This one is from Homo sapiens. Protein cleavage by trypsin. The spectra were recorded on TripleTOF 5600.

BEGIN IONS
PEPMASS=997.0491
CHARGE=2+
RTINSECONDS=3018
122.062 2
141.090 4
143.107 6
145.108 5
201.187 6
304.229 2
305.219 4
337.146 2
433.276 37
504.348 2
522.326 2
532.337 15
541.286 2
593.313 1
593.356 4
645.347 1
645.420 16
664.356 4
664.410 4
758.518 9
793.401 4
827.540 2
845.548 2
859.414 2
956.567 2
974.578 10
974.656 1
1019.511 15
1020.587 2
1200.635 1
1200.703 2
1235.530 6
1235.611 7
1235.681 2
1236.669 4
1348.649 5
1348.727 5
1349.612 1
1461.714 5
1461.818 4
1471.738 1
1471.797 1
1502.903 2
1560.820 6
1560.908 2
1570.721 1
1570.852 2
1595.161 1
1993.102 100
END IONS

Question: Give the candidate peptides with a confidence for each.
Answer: [iTRAQ8plex]-QVLLSEPEEAAALYR (0.99)

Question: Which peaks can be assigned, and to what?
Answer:
1019.511 y9
1235.611 y11 +SE
1348.649 y12 +L
1560.820 y14 +VL
433.276 b1 +[iTRAQ8plex]-Q
532.337 b2 +V
645.420 b3 +L
758.518 b4 +L
845.548 b5 +S
974.578 b6 +E
1471.797 b11
827.540 b5-H2O
956.567 b6-H2O
504.348 a2

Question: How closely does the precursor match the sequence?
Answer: The m/z should be 997.0490 in theory, so the error is +0.1 ppm.

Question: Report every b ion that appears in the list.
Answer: b1, b2, b3, b4, b5, b6 and b11.